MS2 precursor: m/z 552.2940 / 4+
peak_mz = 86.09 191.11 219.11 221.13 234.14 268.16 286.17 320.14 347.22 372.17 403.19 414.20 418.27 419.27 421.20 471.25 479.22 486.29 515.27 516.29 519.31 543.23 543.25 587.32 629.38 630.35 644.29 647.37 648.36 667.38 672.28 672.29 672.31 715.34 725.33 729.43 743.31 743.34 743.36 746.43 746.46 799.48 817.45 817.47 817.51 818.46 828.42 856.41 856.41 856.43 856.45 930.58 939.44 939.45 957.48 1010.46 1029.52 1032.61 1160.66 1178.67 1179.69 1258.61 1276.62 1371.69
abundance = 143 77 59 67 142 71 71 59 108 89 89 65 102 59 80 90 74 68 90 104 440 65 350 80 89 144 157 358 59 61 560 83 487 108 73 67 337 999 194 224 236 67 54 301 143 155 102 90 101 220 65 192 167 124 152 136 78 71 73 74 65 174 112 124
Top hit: [Carbamidomethyl]-REAEEAVNAFTLAVETALSK
Certainty: speculative, 35%
Observed mass: 2205.147 Da
Fragment matches: [(86.09, "immonium L/I"), (372.17, "b6 2+"), (414.20, "EAVN internal"), (418.27, "y4"), (519.31, "y5"), (543.25, "b4"), (630.35, "y6-H2O"), (644.29, "a5"), (648.36, "y6"), (672.29, "b5"), (715.34, "a6"), (725.33, "b6-H2O"), (729.43, "y7-H2O"), (743.34, "b6"), (818.46, "y8"), (1010.46, "b9-NH3"), (1032.61, "y10")]

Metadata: Conditions of this sample: organism: Helicobacter pylori. For digestion, trypsin was used.